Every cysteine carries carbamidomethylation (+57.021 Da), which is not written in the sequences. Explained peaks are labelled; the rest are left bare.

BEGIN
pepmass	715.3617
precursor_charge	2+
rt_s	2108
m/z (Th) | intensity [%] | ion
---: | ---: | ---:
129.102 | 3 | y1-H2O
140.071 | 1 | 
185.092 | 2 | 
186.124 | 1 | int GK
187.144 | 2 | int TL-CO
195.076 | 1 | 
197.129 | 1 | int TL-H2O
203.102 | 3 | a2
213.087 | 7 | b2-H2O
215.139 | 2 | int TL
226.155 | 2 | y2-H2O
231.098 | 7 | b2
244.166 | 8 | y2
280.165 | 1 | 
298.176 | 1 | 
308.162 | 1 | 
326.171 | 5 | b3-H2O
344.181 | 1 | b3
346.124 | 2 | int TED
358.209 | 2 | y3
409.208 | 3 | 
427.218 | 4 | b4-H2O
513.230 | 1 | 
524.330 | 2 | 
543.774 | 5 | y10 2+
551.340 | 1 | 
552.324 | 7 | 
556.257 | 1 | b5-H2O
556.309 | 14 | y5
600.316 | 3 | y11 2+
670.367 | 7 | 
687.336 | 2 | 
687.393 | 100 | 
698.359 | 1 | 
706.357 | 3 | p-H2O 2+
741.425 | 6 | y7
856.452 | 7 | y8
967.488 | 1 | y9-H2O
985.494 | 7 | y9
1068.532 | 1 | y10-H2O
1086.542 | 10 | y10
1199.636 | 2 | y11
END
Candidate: ETLTEDGKPTNPK (confidence 99%)
Modified residues: none
Chemical formula: C60H100N16O24
Error: -0.6 ppm
Bond coverage: 8 of 12
Protein match: Chromosome segregation protein ParM (GQ588_07230, A0A857DGK6)
Residues: 184-196
Protein's organism: Dehalobacter restrictus
Observed mass: 1428.709 Da

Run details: The sample was obtained from Dehalobacter restrictus. Peptides were produced with trypsin as the protease. Spectra from Orbitrap Exploris 480, fragmentation method HCD.